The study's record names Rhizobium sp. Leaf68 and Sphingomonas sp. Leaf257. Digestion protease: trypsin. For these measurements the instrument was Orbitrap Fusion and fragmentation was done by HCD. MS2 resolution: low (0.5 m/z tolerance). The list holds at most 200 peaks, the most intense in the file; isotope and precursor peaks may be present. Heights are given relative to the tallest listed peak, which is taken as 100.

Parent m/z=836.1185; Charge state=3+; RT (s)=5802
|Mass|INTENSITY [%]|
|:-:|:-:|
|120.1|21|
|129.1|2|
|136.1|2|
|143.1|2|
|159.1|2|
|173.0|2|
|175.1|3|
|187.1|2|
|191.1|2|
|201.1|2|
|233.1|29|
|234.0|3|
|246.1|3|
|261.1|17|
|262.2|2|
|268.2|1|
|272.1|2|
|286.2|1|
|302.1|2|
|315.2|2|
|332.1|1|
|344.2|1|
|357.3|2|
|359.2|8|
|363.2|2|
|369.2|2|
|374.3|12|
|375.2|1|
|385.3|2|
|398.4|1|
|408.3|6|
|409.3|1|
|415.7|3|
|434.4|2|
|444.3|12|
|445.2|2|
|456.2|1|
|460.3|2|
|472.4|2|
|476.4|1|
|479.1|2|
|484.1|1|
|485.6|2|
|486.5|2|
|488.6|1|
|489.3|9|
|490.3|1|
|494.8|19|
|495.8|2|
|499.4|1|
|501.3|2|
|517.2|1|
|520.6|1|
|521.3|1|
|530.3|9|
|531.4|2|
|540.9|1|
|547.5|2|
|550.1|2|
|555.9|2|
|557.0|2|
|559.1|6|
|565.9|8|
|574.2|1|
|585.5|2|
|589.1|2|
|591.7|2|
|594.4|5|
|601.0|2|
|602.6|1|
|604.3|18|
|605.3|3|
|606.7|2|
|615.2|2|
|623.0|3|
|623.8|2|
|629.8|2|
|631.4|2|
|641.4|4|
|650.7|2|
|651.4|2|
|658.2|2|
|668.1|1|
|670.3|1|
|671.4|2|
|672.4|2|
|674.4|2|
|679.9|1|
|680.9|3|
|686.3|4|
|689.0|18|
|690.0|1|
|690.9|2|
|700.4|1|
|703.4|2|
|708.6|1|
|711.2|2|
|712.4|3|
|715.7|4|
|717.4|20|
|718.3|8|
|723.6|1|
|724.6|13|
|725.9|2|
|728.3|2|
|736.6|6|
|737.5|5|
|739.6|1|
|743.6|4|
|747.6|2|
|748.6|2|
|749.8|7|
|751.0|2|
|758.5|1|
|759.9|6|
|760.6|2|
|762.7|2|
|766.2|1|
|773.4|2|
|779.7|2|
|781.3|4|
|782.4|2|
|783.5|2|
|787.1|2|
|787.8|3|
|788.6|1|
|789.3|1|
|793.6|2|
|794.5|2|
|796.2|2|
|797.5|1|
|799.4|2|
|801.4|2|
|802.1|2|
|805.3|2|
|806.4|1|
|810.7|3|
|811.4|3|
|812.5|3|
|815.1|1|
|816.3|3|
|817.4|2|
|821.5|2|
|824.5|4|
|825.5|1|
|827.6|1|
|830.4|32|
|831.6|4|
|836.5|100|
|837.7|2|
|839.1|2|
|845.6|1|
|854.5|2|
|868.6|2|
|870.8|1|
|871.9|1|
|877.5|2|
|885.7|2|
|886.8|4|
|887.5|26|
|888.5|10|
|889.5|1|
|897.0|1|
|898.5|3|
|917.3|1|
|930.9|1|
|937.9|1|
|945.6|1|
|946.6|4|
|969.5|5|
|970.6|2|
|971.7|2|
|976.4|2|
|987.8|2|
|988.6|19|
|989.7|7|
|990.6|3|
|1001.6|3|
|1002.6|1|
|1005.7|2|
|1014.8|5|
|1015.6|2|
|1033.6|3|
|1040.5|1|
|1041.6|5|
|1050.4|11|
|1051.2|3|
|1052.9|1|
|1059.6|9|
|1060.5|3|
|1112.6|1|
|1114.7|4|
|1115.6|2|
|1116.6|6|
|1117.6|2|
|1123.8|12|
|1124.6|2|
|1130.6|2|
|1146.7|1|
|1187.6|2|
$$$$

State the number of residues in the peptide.
23 amino acid residues.

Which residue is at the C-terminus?
That is arginine (R).

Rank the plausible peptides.
FLFATRPLSLDDAATGLLDDKAR - confident

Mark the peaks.
175.1 (y1) | 246.1 (y2) | 374.3 (y3) | 489.3 (y4) | 604.3 (y5) | 717.4 (y6) | 359.2 (y6^2) | 887.5 (y8) | 444.3 (y8^2) | 988.6 (y9) | 494.8 (y9^2) | 1059.6 (y10) | 530.3 (y10^2) | 1130.6 (y11) | 565.9 (y11^2) | 680.9 (y13^2) | 1014.8 (y19^2) | 1050.4 (y20^2) | 1123.8 (y21^2) | 749.8 (y21^3) | 261.1 (b2) | 408.3 (b3) | 736.6 (b6) | 946.6 (b8) | 1033.6 (b9) | 1146.7 (b10) | 689.0 (b12^2) | 724.6 (b13^2) | 759.9 (b14^2) | 810.7 (b15^2) | 812.5 (y7-H2O) | 1114.7 (y21-H2O^2) | 233.1 (a2) | 120.1 (immonium F) | 375.2 (y3+i) | 409.3 (b3+i) | 490.3 (y4+i) | 605.3 (y5+i) | 888.5 (y8+i) | 989.7 (y9+i) | 1060.5 (y10+i)

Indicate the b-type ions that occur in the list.
b2, b3, b6, b8, b9, b10, b12, b13, b14 and b15.

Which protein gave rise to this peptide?
Glutamate--tRNA ligase (gltX, A0ABU5LPD4, Sphingomonas sanguinis), residues 361 to 383.